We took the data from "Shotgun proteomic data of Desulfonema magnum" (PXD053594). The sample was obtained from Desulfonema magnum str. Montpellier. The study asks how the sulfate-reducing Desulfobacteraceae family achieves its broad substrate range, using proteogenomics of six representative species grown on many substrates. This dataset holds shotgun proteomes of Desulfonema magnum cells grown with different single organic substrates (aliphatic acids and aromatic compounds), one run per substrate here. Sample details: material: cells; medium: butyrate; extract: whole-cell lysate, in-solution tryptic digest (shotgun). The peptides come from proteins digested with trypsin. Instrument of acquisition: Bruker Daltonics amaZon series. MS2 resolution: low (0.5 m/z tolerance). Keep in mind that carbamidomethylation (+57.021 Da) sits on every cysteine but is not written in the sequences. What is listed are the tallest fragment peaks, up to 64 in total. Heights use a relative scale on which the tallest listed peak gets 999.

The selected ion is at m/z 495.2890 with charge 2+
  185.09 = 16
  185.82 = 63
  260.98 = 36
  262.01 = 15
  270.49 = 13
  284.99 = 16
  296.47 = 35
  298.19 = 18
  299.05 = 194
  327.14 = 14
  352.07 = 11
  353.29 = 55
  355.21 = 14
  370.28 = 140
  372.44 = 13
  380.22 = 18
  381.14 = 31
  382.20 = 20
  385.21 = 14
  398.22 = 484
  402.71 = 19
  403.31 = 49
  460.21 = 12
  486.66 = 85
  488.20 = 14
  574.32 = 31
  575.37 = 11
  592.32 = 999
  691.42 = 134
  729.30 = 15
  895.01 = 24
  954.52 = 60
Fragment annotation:
260.98 y3
592.32 y6
691.42 y7
299.05 b3
370.28 a4
398.22 y4 or b4
Putative peptide: ANLVPPHGGK - 99%
Calculated monoisotopic mass: 988.5454 Da
Share of listed intensity explained: 74%
Cleavages seen: 3 of 9
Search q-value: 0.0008
Protein's organism: Desulfonema magnum
Neutral mass: 988.563 Da
Order not fixed by the main ion series: A1-L3, P5-H7, G8-K10